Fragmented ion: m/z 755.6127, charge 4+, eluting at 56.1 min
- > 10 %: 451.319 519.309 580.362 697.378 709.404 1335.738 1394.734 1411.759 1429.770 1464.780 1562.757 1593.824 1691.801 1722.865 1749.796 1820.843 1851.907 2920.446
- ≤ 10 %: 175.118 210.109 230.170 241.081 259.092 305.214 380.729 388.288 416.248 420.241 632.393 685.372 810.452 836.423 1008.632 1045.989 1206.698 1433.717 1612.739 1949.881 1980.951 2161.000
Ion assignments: y(1) = 175.118 | b(1) = 420.241 | b(2) = 519.309 | b(3) = 632.393 | y(6)-H3PO4 = 685.372 | y(14)-H3PO4 = 1612.739 | y(15)-H3PO4 = 1749.796 | y(19)-H3PO4++ = 1045.989 | tag ion = 305.214
ID: [TMTpro]-DVLQAAAAQHQDQNQEANGEVRS[Phospho]R, probability 0.90
Modified residues: a TMTpro tag on the N-terminus and phosphorylation on S23 | Chemical formula: C113[13C]7H197N40[15N]2O47P | Theoretical neutral mass: 3018.4229 Da | Intensity explained: 13% | Source protein: Golgin subfamily A member 3 (Golga3, P55937) | Residues the ladder does not order: Q4-S23

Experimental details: The sample under study is from Mus musculus. Recorded for this sample: material: chondrocytes; extract: phosphopeptide enriched (Fe-NTA); fraction: 04. Protease used: trypsin. Data were collected on Orbitrap Fusion Lumos.